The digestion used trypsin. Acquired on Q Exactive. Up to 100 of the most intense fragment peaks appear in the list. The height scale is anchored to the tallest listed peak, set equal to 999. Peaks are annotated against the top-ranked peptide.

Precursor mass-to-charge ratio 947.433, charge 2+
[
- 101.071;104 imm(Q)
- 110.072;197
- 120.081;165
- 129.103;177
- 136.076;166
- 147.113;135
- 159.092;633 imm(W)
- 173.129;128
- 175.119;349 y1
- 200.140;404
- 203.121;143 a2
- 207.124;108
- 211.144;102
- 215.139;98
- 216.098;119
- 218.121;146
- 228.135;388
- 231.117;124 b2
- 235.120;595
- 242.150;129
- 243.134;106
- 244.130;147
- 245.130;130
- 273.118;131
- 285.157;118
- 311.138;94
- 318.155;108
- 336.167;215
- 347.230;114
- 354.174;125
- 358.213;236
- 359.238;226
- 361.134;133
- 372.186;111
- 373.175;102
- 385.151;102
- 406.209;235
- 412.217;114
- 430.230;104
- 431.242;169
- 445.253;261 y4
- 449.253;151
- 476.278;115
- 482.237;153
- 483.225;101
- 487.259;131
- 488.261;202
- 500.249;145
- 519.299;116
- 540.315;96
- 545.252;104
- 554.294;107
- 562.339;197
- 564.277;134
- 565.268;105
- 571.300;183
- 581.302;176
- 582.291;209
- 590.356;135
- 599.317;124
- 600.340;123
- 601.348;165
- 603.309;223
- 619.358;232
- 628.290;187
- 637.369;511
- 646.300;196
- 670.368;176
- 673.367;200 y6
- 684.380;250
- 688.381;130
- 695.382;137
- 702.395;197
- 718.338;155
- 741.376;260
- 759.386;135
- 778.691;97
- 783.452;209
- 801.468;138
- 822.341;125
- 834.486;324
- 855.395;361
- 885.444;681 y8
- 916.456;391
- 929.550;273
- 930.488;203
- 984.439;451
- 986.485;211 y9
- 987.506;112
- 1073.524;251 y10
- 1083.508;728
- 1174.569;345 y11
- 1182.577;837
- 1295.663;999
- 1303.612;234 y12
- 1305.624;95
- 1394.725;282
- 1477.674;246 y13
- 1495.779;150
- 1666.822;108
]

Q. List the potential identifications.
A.
#1 MVWC(pam)ETSTPDLDAAQR (99%)

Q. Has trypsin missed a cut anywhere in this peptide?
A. It has none.

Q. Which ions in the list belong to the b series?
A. b2.

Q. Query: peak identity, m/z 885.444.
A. The m/z 885.444 peak is y8, meaning the last 8 residues (PDLDAAQR), charge 1+.

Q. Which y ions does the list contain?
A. y1, y4, y6, y8, y9, y10, y11, y12 and y13.